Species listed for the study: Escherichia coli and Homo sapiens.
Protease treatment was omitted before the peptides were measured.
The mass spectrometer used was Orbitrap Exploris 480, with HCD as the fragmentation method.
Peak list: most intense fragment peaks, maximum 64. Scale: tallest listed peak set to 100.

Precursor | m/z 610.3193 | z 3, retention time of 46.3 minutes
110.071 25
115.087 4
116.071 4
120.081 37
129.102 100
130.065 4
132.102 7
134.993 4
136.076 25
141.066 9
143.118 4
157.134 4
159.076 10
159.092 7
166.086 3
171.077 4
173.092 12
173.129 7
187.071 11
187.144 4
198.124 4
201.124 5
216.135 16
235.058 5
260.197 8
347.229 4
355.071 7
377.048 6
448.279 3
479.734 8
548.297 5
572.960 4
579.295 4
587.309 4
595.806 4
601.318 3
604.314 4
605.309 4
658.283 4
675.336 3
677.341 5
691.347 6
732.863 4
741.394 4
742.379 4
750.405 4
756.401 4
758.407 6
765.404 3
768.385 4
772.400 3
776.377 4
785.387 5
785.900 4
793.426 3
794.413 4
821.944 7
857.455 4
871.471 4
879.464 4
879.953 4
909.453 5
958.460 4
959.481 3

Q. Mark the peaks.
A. {"F immonium": 120.081, "y1": 132.102, "Y immonium": 136.076, "a2": 159.076, "b2": 187.071, "y2": 260.197, "y3": 347.229, "y4": 448.279, "b9(2+)": 479.734, "y14(3+)": 548.297, "parent-H2O(3+)": 604.314, "b12(2+)": 691.347, "b13-H2O(2+)": 732.863, "y6": 758.407, "b14-H2O(2+)": 776.377, "b14(2+)": 785.387, "y13(2+)": 793.426, "y14(2+)": 821.944, "y15(2+)": 879.464, "b9": 958.460}

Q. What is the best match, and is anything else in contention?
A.
* ADGSVKREDIFYTSKL [very high]